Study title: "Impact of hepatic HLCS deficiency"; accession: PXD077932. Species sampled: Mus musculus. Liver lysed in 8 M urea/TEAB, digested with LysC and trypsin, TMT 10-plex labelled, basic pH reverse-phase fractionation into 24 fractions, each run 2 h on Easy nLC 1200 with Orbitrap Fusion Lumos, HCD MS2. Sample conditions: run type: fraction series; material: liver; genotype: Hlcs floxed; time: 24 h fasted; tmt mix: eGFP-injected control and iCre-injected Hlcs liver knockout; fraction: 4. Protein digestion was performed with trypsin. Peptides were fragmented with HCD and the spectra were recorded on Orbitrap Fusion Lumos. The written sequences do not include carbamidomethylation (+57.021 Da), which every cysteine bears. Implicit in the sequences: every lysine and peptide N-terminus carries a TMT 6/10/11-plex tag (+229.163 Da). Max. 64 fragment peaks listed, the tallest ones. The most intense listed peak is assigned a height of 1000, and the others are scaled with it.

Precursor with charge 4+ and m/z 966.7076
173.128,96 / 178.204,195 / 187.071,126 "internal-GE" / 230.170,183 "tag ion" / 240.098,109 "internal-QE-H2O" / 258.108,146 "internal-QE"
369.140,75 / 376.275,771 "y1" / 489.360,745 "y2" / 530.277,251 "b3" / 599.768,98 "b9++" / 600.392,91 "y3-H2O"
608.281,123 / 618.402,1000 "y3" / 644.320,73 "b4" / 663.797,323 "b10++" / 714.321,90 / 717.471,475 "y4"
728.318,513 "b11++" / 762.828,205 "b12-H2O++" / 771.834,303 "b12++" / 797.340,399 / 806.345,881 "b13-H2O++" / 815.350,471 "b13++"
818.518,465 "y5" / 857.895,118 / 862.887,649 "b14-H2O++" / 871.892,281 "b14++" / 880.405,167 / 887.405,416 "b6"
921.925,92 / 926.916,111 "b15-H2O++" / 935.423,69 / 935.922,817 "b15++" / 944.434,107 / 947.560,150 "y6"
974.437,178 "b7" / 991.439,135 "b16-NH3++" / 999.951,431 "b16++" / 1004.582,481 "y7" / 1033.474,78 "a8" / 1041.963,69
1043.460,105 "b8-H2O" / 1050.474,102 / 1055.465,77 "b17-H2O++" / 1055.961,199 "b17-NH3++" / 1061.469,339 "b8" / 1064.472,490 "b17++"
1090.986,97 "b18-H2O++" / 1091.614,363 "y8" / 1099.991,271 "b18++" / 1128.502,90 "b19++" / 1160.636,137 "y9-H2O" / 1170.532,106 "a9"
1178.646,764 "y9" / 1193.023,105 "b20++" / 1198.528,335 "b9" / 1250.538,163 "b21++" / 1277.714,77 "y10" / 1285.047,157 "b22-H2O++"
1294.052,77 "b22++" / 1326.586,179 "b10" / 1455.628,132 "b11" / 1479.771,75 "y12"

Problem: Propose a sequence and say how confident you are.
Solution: GQDNQDSSHQESSLQQEAGEDSVSSGETVELK (confident)

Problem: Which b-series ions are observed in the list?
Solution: b3, b4, b6, b7, b8, b9, b10, b11, b12, b13, b14, b15, b16, b17, b18, b19, b20, b21 and b22.

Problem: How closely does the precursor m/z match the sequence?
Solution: +0.8 ppm, based on a calculated m/z of 966.7068.